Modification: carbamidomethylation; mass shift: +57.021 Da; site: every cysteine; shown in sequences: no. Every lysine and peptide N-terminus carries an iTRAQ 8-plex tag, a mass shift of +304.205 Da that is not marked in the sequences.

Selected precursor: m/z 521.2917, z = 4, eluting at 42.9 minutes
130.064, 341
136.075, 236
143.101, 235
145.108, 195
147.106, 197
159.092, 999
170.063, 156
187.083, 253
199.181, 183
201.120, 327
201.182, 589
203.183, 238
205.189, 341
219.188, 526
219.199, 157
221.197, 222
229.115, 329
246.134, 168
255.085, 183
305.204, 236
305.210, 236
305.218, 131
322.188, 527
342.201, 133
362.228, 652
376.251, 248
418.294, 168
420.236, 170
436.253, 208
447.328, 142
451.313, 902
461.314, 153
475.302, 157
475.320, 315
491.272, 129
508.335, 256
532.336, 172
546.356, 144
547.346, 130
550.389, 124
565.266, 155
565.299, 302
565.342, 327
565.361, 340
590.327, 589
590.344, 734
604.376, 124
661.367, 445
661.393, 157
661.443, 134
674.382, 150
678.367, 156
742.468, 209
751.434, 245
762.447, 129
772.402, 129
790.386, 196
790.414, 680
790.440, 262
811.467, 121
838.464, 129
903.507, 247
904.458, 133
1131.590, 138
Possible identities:
1. GLDAELLDLSWNK (0.99)
Modifications: only the fixed ones
Elemental formula: C80[13C]14H152N22[15N]2O28
Mass error: -11.6 ppm
Cleavages seen: 10 of 12
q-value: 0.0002
Precursor neutral mass: 2081.138 Da
Annotated peaks:
130.064, 341 [unknown]
136.075, 236 [unknown]
143.101, 235 [unknown]
145.108, 195 [unknown]
147.106, 197 [unknown]
159.092, 999 [imm(W)]
170.063, 156 [unknown]
187.083, 253 [unknown]
199.181, 183 [unknown]
201.120, 327 [unknown]
201.182, 589 [unknown]
203.183, 238 [unknown]
205.189, 341 [unknown]
219.188, 526 [unknown]
219.199, 157 [unknown]
221.197, 222 [unknown]
229.115, 329 [unknown]
246.134, 168 [unknown]
255.085, 183 [unknown]
305.204, 236 [unknown]
305.210, 236 [tag ion]
305.218, 131 [unknown]
322.188, 527 [unknown]
342.201, 133 [internal LLD]
362.228, 652 [b1]
376.251, 248 [unknown]
418.294, 168 [unknown]
420.236, 170 [unknown]
436.253, 208 [unknown]
447.328, 142 [a2]
451.313, 902 [y1]
461.314, 153 [unknown]
475.302, 157 [unknown]
475.320, 315 [b2]
491.272, 129 [unknown]
508.335, 256 [unknown]
532.336, 172 [unknown]
546.356, 144 [unknown]
547.346, 130 [y2-H2O]
550.389, 124 [unknown]
565.266, 155 [unknown]
565.299, 302 [unknown]
565.342, 327 [unknown]
565.361, 340 [y2]
590.327, 589 [y7^2+]
590.344, 734 [b3]
604.376, 124 [unknown]
661.367, 445 [unknown]
661.393, 157 [b4]
661.443, 134 [unknown]
674.382, 150 [unknown]
678.367, 156 [unknown]
742.468, 209 [unknown]
751.434, 245 [y3]
762.447, 129 [unknown]
772.402, 129 [b5-H2O]
790.386, 196 [unknown]
790.414, 680 [b5]
790.440, 262 [unknown]
811.467, 121 [unknown]
838.464, 129 [y4]
903.507, 247 [b6]
904.458, 133 [unknown]
1131.590, 138 [unknown]

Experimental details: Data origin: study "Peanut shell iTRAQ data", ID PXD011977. The sample analysed here came from Arachis hypogaea. Recorded for this sample: run type: fraction series; material: shell; extract: high-pH reversed-phase peptide fraction; itraq channels: mixed treatment conditions. enzyme=trypsin. Instrument for these spectra: TripleTOF 5600.